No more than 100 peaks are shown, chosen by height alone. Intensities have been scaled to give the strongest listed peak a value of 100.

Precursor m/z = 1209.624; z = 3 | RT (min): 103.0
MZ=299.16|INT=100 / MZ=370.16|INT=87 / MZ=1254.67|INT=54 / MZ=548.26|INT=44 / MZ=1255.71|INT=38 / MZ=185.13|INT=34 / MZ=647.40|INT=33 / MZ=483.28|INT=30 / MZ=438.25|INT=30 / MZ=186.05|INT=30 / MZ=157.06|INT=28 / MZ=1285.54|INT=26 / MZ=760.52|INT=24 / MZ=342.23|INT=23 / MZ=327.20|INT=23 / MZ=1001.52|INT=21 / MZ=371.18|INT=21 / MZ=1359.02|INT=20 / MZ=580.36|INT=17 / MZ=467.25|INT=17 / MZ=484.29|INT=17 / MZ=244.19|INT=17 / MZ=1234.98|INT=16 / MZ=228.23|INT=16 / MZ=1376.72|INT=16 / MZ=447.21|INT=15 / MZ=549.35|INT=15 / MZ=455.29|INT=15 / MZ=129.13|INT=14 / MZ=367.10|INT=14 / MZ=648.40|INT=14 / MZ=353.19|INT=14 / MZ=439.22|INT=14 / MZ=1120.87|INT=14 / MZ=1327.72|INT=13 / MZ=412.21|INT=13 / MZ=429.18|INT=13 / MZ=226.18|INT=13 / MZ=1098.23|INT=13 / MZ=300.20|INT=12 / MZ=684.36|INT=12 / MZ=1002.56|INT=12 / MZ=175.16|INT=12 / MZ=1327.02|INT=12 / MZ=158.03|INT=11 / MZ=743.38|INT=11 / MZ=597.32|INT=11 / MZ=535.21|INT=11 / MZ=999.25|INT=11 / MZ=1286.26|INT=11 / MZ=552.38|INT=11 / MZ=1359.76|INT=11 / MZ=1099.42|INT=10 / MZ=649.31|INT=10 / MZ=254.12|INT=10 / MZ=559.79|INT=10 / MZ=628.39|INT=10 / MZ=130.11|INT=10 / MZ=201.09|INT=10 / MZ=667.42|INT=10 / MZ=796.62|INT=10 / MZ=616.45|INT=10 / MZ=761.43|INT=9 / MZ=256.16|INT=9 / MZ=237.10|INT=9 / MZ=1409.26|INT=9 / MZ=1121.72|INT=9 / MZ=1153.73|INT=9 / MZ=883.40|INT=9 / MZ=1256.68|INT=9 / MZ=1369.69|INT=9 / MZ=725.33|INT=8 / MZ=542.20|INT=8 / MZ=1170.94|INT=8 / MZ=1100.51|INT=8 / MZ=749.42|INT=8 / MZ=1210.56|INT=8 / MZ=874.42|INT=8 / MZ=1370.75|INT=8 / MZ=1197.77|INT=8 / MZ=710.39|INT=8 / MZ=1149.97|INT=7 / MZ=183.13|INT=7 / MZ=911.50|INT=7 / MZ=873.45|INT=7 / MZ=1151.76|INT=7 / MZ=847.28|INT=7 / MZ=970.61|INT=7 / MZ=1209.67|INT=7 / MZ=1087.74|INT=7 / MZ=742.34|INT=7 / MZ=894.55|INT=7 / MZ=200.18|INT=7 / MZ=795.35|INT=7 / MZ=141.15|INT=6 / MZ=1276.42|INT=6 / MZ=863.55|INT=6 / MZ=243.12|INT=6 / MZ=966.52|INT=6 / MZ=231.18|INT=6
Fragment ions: y4 (447.21); y5 +T (548.26); y6 +V (647.40); y7 +I (760.52); y8 +I (873.45); y10 +GA (1001.52); y13 +PGV (1254.67); y14 +D (1369.69); y15^2+ +K (749.42); y17^2+ +LD (863.55); y27^2+ (1359.02); b2 +AL (185.13); b3 +N (299.16); b4 +A (370.16); b5 +L (483.28); b6 +N (597.32); b7 +S (684.36); b9 +QV (911.50); y1-18 (129.13); y4-18 (429.18); y7-18 (742.34); y7-17 (743.38); b4-17 (353.19); b8-17 (795.35); b9-17 (894.55); a2 (157.06); a4 (342.23); a5 (455.29); b6-17 or b11^2+ (580.36); y20^2+ or b20-18^2+ (999.25); y23^2+ or b22-18^2+ (1120.87); b4 13C (371.18); y5 13C (549.35); y6 13C (648.40); y7 13C (761.43); y10 13C (1002.56); y13 13C (1255.71)
ID: ALNALNSQVM[+15.9949]TEVTAAAAELDKDPGVGAIIVTGNEK
Match confidence: confident
Modified residues: oxidation on M10
Elemental formula: C154H260N42O56S
Monoisotopic mass: 3625.8509 Da
Cleavages seen: 17 of 35
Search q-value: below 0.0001
Source protein: Probable enoyl-CoA hydratase echA8 (MSMEG_5277, A0R2Y5)

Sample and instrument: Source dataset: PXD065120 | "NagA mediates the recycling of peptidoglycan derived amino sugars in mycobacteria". This sample is of Mycolicibacterium smegmatis origin. Recorded for this sample: material: whole cells; medium: Middlebrook 7H9; time: mid-exponential phase (OD600 0.8); genotype: nagA deletion mutant. Protease: trypsin. The instrument used was Orbitrap Fusion. Fragment m/z values are accurate only to about 0.5.